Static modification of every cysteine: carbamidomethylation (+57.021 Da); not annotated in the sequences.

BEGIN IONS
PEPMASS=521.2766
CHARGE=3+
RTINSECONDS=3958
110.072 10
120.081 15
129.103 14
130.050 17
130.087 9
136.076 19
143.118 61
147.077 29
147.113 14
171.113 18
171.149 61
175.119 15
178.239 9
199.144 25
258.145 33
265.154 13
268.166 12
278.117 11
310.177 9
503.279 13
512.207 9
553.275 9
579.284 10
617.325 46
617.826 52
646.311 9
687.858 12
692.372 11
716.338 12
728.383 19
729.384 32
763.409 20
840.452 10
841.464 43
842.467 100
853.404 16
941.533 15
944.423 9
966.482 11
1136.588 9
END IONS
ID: AVGTPGLIHYGWYK
Est. probability: 99%
Modifications: none | Monoisotopic mass: 1560.8089 Da | Order not fixed by the main ion series: A1-V2, G3-T4, G6-L7, G11-W12
Fragment assignments: 147.113 y1 +K; 310.177 y2 +Y; 553.275 y4 +GW; 716.338 y5 +Y; 853.404 y6 +H; 966.482 y7 +I; 1136.588 y9 +GL; 617.325 y10++ +P; 171.113 b2 +AV; 129.103 y1-H2O; 130.087 y1-NH3; 147.077 y2-NH3++; 617.826 b12-H2O++; 143.118 a2; 258.145 internal-VGT; 268.166 internal-PGL; 110.072 imm H; 136.076 imm Y

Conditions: The sample is from Moorella thermoacetica ATCC 39073. Sample details: strain: ATCC 39073. Proteins were proteolysed with trypsin. Spectra from Orbitrap Fusion Lumos, fragmentation method HCD.